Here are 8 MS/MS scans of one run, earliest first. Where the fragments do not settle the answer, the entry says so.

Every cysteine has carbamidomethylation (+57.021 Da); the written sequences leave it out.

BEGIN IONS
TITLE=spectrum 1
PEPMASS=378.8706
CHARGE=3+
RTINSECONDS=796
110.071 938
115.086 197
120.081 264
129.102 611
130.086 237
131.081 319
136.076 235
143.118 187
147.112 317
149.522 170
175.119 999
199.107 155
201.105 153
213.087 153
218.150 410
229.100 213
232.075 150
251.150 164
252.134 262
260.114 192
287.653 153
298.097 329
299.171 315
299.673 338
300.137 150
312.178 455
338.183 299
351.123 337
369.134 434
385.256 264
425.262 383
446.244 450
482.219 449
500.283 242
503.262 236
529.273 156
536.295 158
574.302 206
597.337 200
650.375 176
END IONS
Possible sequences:
#1 HCALPQIHR isolated at M+3, confident, 99%
Theoretical neutral mass: 1130.5767 Da
Share of listed intensity explained: 39%
Measured neutral mass: 1133.590 Da (M+3 peak)
Ions assigned: Imm-H = 110.07, y1 = 175.12, b2 = 298.10, y2 = 312.18, b3-H2O = 351.12, b3 = 369.13, y3 = 425.26, b4 = 482.22, y4-NH3 = 536.30, y5 = 650.38

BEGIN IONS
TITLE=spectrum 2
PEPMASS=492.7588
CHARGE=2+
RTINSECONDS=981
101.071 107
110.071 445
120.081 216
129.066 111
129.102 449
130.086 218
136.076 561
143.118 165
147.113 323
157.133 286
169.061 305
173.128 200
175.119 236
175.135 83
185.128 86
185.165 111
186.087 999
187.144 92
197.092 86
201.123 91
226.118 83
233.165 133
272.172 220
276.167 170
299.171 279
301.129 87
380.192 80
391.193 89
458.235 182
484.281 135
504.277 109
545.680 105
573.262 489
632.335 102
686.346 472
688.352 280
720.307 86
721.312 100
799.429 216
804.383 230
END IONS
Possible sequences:
#1 GQILN[Deamidated]GEPR, confident, 99%
Theoretical neutral mass: 983.5036 Da
Precursor mass error: -0.6 ppm
Share of listed intensity explained: 40%
Measured neutral mass: 983.503 Da
Ions assigned: Imm-Q = 101.07, b2-NH3 = 169.06, y1 = 175.12, b2 = 186.09, y2 = 272.17, b3 = 299.17, y4 = 458.24, y5 = 573.26, y6 = 686.35, y7 = 799.43

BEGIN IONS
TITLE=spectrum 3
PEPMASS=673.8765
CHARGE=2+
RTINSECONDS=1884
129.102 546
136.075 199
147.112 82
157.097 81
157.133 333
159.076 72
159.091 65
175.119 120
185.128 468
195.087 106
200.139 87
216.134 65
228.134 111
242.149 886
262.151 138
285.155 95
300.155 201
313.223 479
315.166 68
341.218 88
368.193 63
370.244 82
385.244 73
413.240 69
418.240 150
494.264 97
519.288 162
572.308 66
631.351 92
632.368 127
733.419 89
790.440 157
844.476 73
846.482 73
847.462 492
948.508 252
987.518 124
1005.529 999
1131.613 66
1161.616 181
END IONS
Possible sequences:
#1 SKDAVSPLTDLAK isolated at M+2, tentative, 40%
#2 IGELCKRAGVSR isolated at M+1, doubtful, 30%
Measured neutral mass: 1345.738 Da (M+2 peak)
Ions assigned, taking the likeliest candidate: y1-H2O = 129.10, y1 = 147.11, y2-H2O = 200.14, b2 = 216.13, y3-H2O = 313.22, y8 = 844.48

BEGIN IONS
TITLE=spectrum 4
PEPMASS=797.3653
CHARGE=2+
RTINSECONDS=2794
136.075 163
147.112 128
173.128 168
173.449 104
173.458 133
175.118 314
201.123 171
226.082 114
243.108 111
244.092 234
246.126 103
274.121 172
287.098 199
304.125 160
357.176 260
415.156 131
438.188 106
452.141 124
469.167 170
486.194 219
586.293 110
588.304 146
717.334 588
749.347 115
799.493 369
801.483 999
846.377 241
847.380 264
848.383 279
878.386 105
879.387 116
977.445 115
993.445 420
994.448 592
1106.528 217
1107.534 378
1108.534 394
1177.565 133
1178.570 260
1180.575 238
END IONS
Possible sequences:
#1 DGNQALFEPMNAER isolated at M+2, confident, 99%
Theoretical neutral mass: 1590.7097 Da
Share of listed intensity explained: 51%
Measured neutral mass: 1592.716 Da (M+2 peak)
Ions assigned: y1 = 175.12, b3 = 287.10, b4 = 415.16, b5-NH3 = 469.17, b5 = 486.19, y6 = 717.33, y7 = 846.38, y7 isotope = 847.38, y7 2nd isotope = 848.38, y8 = 993.45, y8 isotope = 994.45, y9 = 1106.53, y9 isotope = 1107.53, y9 2nd isotope = 1108.53, y10 = 1177.57, y10 isotope = 1178.57

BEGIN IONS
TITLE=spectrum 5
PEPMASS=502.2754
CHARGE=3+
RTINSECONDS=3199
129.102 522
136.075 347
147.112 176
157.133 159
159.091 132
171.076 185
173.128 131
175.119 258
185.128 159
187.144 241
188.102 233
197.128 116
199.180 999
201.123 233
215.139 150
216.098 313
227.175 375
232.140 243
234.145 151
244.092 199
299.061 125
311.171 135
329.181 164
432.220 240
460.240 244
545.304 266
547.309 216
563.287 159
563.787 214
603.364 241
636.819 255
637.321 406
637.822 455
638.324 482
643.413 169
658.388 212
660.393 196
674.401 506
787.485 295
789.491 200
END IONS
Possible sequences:
#1 DMLRPAVFIPESK isolated at M+2, tentative, 55%
Measured neutral mass: 1503.804 Da (M+2 peak)
Ions assigned: y1-H2O = 129.10, y1 = 147.11, y2 = 234.15, y4 = 460.24

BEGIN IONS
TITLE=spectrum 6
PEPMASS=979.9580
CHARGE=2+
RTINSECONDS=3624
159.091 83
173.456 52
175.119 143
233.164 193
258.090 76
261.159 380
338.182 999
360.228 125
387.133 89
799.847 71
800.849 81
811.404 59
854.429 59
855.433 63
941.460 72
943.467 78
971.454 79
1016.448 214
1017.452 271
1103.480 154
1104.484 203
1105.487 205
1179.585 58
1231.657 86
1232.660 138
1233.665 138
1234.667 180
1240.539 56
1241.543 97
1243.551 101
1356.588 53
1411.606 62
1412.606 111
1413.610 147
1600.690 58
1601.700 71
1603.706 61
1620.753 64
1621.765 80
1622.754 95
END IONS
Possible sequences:
#1 LFVWGNHSPTMYADYR isolated at M+2, confident, 99%
Theoretical neutral mass: 1955.8989 Da
Share of listed intensity explained: 67%
Measured neutral mass: 1957.901 Da (M+2 peak)
Ions assigned: Imm-W = 159.09, y1 = 175.12, a2 = 233.16, b2 = 261.16, y2 = 338.18, b3 = 360.23, b7 = 854.43, b7 isotope = 855.43, b8 = 941.46, y8 = 1016.45, y8 isotope = 1017.45, y9 = 1103.48, y9 isotope = 1104.48, y9 2nd isotope = 1105.49, y10 = 1240.54, y10 isotope = 1241.54, y12 = 1411.61, y12 isotope = 1412.61, y12 2nd isotope = 1413.61

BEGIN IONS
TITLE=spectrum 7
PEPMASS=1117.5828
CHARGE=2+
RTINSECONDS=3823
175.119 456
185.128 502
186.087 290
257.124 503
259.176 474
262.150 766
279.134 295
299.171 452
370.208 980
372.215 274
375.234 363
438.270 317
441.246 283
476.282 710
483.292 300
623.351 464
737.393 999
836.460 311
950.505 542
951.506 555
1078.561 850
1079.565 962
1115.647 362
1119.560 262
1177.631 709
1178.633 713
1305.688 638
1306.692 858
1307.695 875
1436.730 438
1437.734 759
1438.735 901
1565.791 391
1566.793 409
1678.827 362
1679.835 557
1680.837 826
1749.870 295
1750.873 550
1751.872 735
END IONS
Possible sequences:
#1 LAGQLANQMQVQNVNFTLSR isolated at M+2, confident, 99%
Theoretical neutral mass: 2231.1481 Da
Share of listed intensity explained: 88%
Measured neutral mass: 2233.151 Da (M+2 peak)
Ions assigned: y1 = 175.12, b2 = 185.13, internal GQ = 186.09, internal AGQ = 257.12, y2 = 262.15, internal GQL = 299.17, b4 = 370.21, y3 = 375.23, internal VQNV = 441.25, y4 = 476.28, b5 = 483.29, y5 = 623.35, y6 = 737.39, y7 = 836.46, y8 = 950.51, y8 isotope = 951.51, y9 = 1078.56, y9 isotope = 1079.57, y10 = 1177.63, y10 isotope = 1178.63, y11 = 1305.69, y11 isotope = 1306.69, y11 2nd isotope = 1307.70, y12 = 1436.73, y12 isotope = 1437.73, y12 2nd isotope = 1438.74, y14 = 1678.83, y14 isotope = 1679.84, y14 2nd isotope = 1680.84, y15 = 1749.87, y15 isotope = 1750.87, y15 2nd isotope = 1751.87

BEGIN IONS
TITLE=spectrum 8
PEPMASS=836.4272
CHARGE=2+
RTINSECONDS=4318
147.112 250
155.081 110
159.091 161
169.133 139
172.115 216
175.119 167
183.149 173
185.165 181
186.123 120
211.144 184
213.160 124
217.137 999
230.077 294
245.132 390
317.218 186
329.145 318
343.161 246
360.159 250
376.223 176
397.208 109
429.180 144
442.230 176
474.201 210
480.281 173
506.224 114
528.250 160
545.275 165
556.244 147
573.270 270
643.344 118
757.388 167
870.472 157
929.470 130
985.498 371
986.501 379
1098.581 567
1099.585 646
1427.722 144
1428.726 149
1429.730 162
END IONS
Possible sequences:
#1 MLDNVIDINYYAVK isolated at M+1, confident, 99%
Theoretical neutral mass: 1669.8385 Da
Share of listed intensity explained: 74%
Measured neutral mass: 1670.840 Da (M+1 peak)
Ions assigned: y1 = 147.11, internal VI-CO = 185.17, internal VI = 213.16, a2 = 217.14, internal DN = 230.08, b2 = 245.13, y3 = 317.22, internal DNV = 329.15, internal LDN = 343.16, b3 = 360.16, internal LDNV = 442.23, b4 = 474.20, y4 = 480.28, internal DINY = 506.22, a5 = 545.28, b5-NH3 = 556.24, b5 = 573.27, y5 = 643.34, y6 = 757.39, y7 = 870.47, y8 = 985.50, y8 isotope = 986.50, y9 = 1098.58, y9 isotope = 1099.59

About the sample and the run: Digest: trypsin. Mass spectrometer: Orbitrap Fusion. Fragmentation method: HCD.